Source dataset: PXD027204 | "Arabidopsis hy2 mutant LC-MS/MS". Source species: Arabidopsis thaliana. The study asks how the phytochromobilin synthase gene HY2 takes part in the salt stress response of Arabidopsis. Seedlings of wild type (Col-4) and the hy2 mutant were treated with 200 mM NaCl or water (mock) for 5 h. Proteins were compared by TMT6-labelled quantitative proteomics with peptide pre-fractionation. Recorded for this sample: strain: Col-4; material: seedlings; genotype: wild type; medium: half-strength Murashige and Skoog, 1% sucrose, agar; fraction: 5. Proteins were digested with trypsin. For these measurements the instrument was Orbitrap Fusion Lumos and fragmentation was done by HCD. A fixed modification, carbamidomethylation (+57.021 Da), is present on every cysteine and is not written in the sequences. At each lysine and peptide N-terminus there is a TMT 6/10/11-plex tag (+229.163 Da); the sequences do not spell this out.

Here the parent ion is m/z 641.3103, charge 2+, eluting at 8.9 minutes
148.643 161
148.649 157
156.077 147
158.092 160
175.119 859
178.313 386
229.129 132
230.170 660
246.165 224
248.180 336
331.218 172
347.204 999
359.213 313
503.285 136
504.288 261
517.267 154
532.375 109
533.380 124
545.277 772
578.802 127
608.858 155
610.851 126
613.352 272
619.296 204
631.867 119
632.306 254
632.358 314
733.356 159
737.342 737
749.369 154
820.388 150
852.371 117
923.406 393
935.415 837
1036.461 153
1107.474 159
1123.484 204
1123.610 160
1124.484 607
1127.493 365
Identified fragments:
y1 +R: 175.119
y3 +TA: 347.204
y7: 737.342
y8 +D: 852.371
y9 +A: 923.406
b1 +E: 359.213
b3 +AD: 545.277
b4 +S: 632.306
b5 +T: 733.356
b6 +S: 820.388
b7 +D: 935.415
b8 +T: 1036.461
y1-NH3: 158.092
y2-NH3: 229.129
a1: 331.218
intact tag: 230.170
Peptide call: EADSTSDTAR (confidence 0.99)
Calculated mass: 1280.6047 Da
Precursor error: +1.0 ppm
Backbone bonds with an ion: 9 of 9
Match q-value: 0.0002
From protein: Protein disulfide-isomerase SCO2 (SCO2, Q93YN0)
Residues: 46-55
Organism: Arabidopsis thaliana
Residues the ladder does not order: none